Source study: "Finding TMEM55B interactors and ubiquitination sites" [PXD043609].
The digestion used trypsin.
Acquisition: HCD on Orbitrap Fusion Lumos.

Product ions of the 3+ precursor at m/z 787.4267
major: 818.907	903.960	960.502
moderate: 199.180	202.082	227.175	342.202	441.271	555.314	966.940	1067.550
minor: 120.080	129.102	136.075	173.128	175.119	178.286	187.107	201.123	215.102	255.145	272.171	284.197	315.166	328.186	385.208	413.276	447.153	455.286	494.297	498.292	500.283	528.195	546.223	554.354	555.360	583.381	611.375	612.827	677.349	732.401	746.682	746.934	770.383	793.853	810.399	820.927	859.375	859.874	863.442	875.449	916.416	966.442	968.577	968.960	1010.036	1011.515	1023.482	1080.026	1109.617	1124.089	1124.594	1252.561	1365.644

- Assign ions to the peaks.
  - 175.119: y1 +R
- 272.171: y2 +P
- 555.360: y5 +VAL
- 1109.617: y9
- 555.314: y9^2
- 612.827: y10^2 +D
- 677.349: y11^2 +E
- 770.383: y13^2 +GE
- 818.907: y14^2 +P
- 875.449: y15^2 +L
- 903.960: y16^2 +G
- 960.502: y17^2 +I
- 1010.036: y18^2 +V
- 1067.550: y19^2 +D
- 1124.089: y20^2 +L
- 227.175: b2 +IL
- 342.202: b3 +D
- 441.271: b4 +V
- 554.354: b5 +I
- 611.375: b6 +G
- 255.145: y2-17
- 810.399: y14-17^2
- 199.180: a2
- 413.276: a4
- 583.381: a6
- 187.107: internal DV-28
- 215.102: internal DV
- 284.197: internal IGL
- 328.186: internal LDV
- 385.208: internal DVIG
- 528.195: internal PGEED
- 1124.594: y20^2 iso1

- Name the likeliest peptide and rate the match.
  ILDVIGLPGEEDWPRDVALPR
How sure: secure
Other candidates: none in contention

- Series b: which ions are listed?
  b2, b3, b4, b5 and b6.

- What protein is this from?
  Cyclin-dependent kinase 6 (CDK6, Q00534), residues 231 to 251.

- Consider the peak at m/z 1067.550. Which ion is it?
  Identity of m/z 1067.550: y19^2 - the last 19 residues (DVIGLPGEEDWPRDVALPR), charge 2+.

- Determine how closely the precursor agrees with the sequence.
  That is an error of +2.0 ppm, since the calculated m/z is 787.4251.